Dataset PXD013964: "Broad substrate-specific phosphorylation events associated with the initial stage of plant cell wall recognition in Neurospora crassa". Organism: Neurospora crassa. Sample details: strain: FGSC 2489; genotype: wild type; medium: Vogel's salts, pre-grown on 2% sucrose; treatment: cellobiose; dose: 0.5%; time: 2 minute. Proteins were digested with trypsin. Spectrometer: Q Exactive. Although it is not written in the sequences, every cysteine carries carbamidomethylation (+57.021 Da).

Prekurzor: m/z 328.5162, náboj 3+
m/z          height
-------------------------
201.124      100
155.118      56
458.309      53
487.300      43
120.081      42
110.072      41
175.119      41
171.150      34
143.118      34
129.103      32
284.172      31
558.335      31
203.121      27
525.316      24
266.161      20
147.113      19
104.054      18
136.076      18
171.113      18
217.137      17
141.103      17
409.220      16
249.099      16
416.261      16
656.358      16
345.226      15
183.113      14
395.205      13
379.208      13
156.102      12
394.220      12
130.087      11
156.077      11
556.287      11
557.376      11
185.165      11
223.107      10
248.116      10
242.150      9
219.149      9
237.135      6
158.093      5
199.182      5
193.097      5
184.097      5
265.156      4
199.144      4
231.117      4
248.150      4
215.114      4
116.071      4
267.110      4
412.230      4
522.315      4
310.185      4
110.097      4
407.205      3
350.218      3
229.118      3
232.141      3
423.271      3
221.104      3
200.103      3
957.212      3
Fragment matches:
* 147.113 = y1 +K
* 284.172 = y2 +H
* 412.230 = y3 +Q
* 525.316 = y4 +L
* 656.358 = y5 +M
* 229.118 = b2 +DL
* 129.103 = y1-H2O
* 130.087 = y1-NH3
* 266.161 = y2-H2O
* 394.220 = y3-H2O
* 395.205 = y3-NH3
* 201.124 = a2
* 379.208 = LQH internal
* 104.054 = M immonium
* 110.072 = H immonium
Best candidate: DLVMLQHK [0.99]
PTMs: none
Mass error: -0.2 ppm
Backbone bonds with an ion: 6 of 7
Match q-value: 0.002
Organism: Neurospora crassa
Observed mass: 982.527 Da